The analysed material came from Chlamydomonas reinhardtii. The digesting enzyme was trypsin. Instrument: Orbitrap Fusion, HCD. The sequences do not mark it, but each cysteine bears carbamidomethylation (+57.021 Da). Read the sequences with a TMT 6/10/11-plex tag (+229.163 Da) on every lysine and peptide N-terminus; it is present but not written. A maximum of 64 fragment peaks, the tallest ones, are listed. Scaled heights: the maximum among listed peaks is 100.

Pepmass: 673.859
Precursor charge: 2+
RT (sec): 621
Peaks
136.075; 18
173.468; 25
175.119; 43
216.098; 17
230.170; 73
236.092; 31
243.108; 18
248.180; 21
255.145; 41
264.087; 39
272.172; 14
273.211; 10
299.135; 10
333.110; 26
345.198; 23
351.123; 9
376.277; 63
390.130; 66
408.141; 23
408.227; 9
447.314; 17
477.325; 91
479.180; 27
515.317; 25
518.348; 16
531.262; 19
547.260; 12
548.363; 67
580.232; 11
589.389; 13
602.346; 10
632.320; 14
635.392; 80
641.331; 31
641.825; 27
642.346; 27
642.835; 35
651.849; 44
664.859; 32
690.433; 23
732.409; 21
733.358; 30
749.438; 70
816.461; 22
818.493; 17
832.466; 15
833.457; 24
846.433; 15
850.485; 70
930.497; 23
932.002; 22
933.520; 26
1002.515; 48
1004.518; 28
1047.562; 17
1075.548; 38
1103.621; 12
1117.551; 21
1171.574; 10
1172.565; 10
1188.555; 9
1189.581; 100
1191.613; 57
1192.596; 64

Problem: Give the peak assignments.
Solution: 175.119 y1, 230.170 tag ion, 255.145 y2-17, 272.172 y2, 345.198 b1, 531.262 b3, 632.320 b4, 664.859 prec-18^2, 733.358 b5, 816.461 y8, 846.433 b6, 1002.515 y10, 1004.518 b8, 1075.548 b9

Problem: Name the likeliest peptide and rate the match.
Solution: DGETTLTGAPR
Confidence in the match: 99%